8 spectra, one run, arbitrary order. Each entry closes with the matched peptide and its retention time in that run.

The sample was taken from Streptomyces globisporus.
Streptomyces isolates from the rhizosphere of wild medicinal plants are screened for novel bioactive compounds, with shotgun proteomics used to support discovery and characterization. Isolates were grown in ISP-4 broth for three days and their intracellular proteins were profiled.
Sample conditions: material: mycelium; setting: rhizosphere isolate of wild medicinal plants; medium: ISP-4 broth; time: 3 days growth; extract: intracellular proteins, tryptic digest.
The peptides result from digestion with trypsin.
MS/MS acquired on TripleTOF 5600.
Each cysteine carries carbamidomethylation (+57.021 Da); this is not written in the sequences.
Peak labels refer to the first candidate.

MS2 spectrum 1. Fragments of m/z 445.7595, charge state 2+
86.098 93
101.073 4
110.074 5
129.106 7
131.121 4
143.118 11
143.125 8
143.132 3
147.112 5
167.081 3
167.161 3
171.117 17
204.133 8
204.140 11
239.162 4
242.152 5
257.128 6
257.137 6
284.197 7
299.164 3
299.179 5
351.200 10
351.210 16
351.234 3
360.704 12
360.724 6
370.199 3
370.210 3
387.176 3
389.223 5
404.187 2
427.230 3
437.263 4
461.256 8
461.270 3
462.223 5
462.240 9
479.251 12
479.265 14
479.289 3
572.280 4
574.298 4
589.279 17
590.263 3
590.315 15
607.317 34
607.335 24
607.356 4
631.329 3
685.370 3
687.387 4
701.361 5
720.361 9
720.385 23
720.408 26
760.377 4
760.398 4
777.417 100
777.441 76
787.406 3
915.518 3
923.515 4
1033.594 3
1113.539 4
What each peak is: 147.112 = y1; 204.133 = y2; 351.200 = y3; 479.265 = y4; 607.317 = y5; 720.408 = y6; 360.704 = y6^2+; 777.417 = y7; 389.223 = y7^2+; 284.197 = b3; 687.387 = b6; 462.240 = y4-NH3; 760.398 = y7-NH3; 143.118 = a2; 370.210 = int(LQQ); 427.230 = int(GLQQ); 86.098 = imm(L/I)
ID: LGLQQFGK, firm, 99%
Eluted at 22.0 min

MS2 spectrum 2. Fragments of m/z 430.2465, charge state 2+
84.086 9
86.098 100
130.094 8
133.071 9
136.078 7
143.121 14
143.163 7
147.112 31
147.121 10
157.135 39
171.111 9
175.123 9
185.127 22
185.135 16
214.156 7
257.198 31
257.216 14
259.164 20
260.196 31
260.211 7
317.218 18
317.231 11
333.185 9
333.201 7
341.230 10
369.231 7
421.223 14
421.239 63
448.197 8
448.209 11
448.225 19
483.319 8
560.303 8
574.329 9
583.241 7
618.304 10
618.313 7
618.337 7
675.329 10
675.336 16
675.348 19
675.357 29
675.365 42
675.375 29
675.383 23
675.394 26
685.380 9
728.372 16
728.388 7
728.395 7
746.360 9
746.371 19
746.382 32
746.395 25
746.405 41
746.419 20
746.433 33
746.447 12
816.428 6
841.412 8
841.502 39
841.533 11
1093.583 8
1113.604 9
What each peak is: 147.112 = y1; 260.196 = y2; 317.218 = y3; 675.365 = y6; 746.405 = y7; 185.127 = b2; 728.395 = y7-H2O; 157.135 = a2; 421.239 = precursor-H2O^2+; 86.098 = imm(L/I)
ID: IATQEGLK, firm, 99%
Eluted at 9.4 min

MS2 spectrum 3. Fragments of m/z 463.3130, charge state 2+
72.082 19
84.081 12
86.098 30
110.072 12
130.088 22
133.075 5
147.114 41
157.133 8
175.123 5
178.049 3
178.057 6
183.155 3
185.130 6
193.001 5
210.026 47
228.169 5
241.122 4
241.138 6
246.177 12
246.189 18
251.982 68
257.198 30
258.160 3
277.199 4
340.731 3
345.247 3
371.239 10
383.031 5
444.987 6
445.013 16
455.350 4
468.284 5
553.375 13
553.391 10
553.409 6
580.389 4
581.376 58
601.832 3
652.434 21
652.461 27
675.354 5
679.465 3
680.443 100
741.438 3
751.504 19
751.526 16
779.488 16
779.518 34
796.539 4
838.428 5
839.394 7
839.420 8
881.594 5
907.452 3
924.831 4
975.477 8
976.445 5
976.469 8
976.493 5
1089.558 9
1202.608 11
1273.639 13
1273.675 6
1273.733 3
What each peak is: 147.114 = y1; 246.177 = y2; 345.247 = y3; 258.160 = b2; 371.239 = b3; 468.284 = b4; 581.376 = b5; 680.443 = b6; 340.731 = b6^2+; 779.518 = b7; 130.088 = y1-NH3; 228.169 = y2-H2O; 72.082 = imm(V); 84.081 = imm(K-NH3); 86.098 = imm(L/I)
ID: TRLPIVVK, firm, 99%
Eluted at 21.4 min

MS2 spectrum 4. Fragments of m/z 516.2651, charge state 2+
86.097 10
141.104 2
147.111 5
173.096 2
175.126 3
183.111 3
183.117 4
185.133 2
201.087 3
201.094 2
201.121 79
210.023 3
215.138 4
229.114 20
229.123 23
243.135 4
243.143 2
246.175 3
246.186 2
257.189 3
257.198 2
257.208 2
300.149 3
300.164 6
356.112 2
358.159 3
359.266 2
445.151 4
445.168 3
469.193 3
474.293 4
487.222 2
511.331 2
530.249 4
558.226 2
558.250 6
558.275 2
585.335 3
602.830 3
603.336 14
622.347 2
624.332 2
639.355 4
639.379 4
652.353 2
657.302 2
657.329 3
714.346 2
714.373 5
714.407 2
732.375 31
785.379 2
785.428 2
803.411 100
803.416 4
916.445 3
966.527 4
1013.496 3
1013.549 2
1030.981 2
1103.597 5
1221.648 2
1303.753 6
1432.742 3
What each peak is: 147.111 = y1; 246.186 = y2; 359.266 = y3; 474.293 = y4; 603.336 = y5; 732.375 = y6; 803.416 = y7; 229.114 = b2; 558.250 = b5; 585.335 = y5-H2O; 714.373 = y6-H2O; 201.121 = a2; 530.249 = a5; 201.087 = int(AE); 358.159 = int(EDL); 86.097 = imm(L/I)
ID: DLAEEDLVK, firm, 99%
Eluted at 21.2 min

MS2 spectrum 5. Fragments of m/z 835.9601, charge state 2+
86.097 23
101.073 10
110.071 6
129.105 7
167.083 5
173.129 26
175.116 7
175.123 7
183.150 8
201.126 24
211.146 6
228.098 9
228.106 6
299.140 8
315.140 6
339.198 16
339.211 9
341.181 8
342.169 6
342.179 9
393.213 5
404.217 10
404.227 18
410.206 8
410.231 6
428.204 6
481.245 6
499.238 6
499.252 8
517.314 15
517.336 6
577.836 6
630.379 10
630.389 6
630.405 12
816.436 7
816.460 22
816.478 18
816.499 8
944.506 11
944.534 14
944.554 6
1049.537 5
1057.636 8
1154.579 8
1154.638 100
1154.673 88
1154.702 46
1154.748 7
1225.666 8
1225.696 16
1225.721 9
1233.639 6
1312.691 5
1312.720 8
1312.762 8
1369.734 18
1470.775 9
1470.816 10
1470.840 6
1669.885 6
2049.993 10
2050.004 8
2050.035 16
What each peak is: 175.116 = y1; 404.227 = y3; 517.314 = y4; 630.389 = y5; 816.478 = y6; 944.534 = y7; 1057.636 = y8; 1154.673 = y9; 577.836 = y9^2+; 1225.696 = y10; 1312.720 = y11; 1369.734 = y12; 1470.816 = y13; 201.126 = b2; 1154.638 = b11; 341.181 = b4-H2O; 499.252 = b6-H2O; 173.129 = a2; 183.150 = int(PL-CO); 211.146 = int(PL); 86.097 = imm(L/I)
ID: SLTGSAPLQWLITQR, firm, 99%
Eluted at 42.0 min

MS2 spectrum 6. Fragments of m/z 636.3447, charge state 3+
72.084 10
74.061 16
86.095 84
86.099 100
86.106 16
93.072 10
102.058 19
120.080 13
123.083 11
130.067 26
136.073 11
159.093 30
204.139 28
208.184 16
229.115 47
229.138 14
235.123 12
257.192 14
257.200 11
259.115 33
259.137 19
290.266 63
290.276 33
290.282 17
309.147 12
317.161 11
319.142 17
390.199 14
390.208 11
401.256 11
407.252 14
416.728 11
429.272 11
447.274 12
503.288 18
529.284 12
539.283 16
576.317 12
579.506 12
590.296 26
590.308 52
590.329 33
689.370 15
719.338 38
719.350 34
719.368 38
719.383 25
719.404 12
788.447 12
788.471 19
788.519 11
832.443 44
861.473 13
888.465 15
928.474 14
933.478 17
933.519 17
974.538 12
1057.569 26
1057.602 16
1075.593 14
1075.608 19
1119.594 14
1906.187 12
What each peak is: 74.061 = y1^2+; 390.199 = y4; 503.288 = y5; 590.308 = y6; 719.350 = y7; 832.443 = y8; 416.728 = y8^2+; 933.478 = y9; 229.115 = b2; 576.317 = b5; 788.471 = b7; 974.538 = b8; 1075.593 = b9; 888.465 = y16-H2O^2+; 1057.569 = b9-H2O; 447.274 = int(PHLV); 86.095 = imm(L/I); 159.093 = imm(W)
ID: IDLPHLVWTLESLADGK, firm, 99%
Eluted at 56.1 min

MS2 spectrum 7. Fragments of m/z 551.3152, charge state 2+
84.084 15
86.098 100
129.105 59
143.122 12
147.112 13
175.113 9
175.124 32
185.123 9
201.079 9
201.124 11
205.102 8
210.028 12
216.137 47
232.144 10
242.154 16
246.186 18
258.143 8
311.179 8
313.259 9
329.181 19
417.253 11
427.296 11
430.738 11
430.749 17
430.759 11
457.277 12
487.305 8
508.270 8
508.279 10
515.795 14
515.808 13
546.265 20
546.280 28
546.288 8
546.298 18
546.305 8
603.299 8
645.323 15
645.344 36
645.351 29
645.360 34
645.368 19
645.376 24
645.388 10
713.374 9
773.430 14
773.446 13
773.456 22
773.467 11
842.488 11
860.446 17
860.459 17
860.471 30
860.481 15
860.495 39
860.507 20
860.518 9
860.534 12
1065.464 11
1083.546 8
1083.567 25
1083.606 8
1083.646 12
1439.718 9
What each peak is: 417.253 = y3; 546.288 = y4; 645.360 = y5; 773.456 = y6; 860.481 = y7; 430.749 = y7^2+; 515.795 = y9^2+; 242.154 = b3; 329.181 = b4; 457.277 = b5; 842.488 = y7-H2O; 258.143 = int(GIS); 86.098 = imm(L/I)
ID: AGISKVEIER, firm, 99%
Eluted at 15.6 min

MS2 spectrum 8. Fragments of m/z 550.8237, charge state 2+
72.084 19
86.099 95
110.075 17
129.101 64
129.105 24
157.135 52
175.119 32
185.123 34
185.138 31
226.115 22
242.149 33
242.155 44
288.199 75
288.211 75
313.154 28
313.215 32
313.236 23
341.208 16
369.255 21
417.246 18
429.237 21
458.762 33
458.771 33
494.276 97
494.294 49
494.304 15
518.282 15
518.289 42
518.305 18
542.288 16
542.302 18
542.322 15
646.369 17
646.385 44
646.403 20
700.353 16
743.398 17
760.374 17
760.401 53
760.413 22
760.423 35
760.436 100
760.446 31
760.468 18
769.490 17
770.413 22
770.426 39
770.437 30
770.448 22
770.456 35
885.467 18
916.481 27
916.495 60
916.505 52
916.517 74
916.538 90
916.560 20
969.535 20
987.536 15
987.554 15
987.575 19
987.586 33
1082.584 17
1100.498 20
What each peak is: 175.119 = y1; 288.199 = y2; 417.246 = y3; 518.289 = y4; 646.385 = y5; 760.436 = y6; 916.517 = y8; 458.762 = y8^2+; 987.554 = y9; 494.276 = y9^2+; 242.149 = b3; 743.398 = y6-NH3; 969.535 = y9-H2O; 157.135 = a2; 542.302 = precursor-NH3^2+; 86.099 = imm(L/I)
ID: IAGVNKTEIR, firm, 99%
Eluted at 12.4 min